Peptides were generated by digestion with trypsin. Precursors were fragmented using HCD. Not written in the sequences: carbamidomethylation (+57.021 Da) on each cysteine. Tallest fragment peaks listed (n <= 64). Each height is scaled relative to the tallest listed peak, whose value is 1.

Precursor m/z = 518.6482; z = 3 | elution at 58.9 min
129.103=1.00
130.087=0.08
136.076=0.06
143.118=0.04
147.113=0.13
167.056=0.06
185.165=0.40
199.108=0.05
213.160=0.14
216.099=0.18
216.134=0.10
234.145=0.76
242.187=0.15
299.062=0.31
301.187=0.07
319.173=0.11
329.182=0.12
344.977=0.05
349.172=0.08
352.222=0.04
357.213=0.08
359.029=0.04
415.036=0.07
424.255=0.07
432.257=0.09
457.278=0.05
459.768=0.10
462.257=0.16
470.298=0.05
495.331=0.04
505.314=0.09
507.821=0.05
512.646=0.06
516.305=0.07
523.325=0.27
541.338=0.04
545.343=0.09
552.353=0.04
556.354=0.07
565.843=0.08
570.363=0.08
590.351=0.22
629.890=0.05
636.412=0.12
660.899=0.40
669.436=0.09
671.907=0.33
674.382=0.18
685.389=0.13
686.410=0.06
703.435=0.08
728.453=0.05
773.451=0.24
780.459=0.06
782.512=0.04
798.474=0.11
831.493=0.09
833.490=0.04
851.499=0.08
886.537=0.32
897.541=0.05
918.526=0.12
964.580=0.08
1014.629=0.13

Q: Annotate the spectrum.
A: y1 +K (147.113), y2 +S (234.145), y3 +D (349.172), y4 +L (462.257), y5 +K (590.351), y6 +L (703.435), y6++ (352.222), y8 +GA (831.493), y9 +S (918.526), y9++ (459.768), y10++ +L (516.305), y11++ +V (565.843), y12++ +K (629.890), b4 (424.255), b5 +V (523.325), b6 +L (636.412), b8 +SG (780.459), b9 +A (851.499), b10 +L (964.580), b13++ +KLD (660.899), y1-H2O (129.103), y1-NH3 (130.087), y2-H2O (216.134), y6-NH3 (686.410), b5-H2O (505.314), b9-H2O (833.490), a5 (495.331), parent-H2O+++ (512.646), internal-VL-CO (185.165), internal-VL (213.160), internal-SGA (216.099), internal-LK (242.187), internal-LSGA (329.182), internal-KLD (357.213), internal-LKLD (470.298)

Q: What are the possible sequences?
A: [Gln->pyro-Glu]-QALKVLSGALKLDSK
Certainty: almost certain

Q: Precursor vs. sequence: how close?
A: The calculated m/z comes out at 518.6469, for an error of +2.5 ppm.

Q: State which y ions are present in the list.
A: y1, y2, y3, y4, y5, y6, y8, y9, y10, y11 and y12.